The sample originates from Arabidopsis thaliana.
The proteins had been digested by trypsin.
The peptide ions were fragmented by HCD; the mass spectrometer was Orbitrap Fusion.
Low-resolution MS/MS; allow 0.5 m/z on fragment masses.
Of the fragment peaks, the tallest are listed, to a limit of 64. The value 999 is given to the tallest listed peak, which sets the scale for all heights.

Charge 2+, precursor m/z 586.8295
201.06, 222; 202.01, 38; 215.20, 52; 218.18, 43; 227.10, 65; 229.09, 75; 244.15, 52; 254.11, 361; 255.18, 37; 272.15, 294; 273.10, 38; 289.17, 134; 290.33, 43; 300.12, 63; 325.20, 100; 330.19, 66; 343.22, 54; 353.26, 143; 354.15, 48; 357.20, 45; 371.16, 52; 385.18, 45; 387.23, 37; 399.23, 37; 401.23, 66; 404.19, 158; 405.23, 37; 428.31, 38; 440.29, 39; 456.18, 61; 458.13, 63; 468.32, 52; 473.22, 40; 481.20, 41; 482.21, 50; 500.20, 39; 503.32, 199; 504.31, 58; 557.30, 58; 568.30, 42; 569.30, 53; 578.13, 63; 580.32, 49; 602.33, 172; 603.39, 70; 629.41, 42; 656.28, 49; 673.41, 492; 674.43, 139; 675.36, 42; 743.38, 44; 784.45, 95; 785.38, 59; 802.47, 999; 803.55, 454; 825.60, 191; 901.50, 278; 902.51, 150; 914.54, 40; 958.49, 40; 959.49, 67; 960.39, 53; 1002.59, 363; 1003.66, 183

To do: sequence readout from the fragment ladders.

Taking the precursor at m/z 586.8295 with its charge of 2+, we get a neutral mass of 1171.644 Da.

The y-ion series, read from the C-terminus, with a start of 19.018 (water plus a proton):
y2 218.18: +199.16 = possibly A + K/Q (order not shown)
y3 289.17: +70.99 = A
y4 404.19: +115.02 = D
y5 503.32: +99.13 = V
y6 602.33: +99.01 = V
y7 673.41: +71.08 = A
y8 802.47: +129.06 = E
y9 901.50: +99.03 = V
y10 1002.59: +101.09 = T
Last y ion to MH+: 170.06 = possibly A + V, or G + L/I (order not shown)

b series, N-terminal end first, starting from the mass of a proton (1.007):
b? 272.15: +271.14 = possibly D + R (order not shown)
b? 371.16: +99.01 = V
b? 500.20: +129.04 = E

Partial sequence: {170.06}TVEAVVDA{199.16}.

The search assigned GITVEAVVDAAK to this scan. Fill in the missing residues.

The gap of 170.06 is GI, calculated 170.106.
The gap of 199.16 is AK, calculated 199.132.
The peptide's calculated mass is 1171.645 Da.

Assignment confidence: confident, 99%
Annotated peaks: 201.06 y2-NH3, 218.18 y2, 244.15 a3, 254.11 b3-H2O, 272.15 b3, 289.17 y3, 343.22 a4, 353.26 b4-H2O, 354.15 b4-H2O 13C, 371.16 b4, 387.23 y4-NH3, 404.19 y4, 405.23 y4 13C, 482.21 b5-H2O, 500.20 b5, 503.32 y5, 504.31 y5 13C, 602.33 y6, 603.39 y6 13C, 673.41 y7, 674.43 y7 13C, 784.45 y8-H2O, 802.47 y8, 803.55 y8 13C, 901.50 y9, 902.51 y9 13C, 1002.59 y10, 1003.66 y10 13C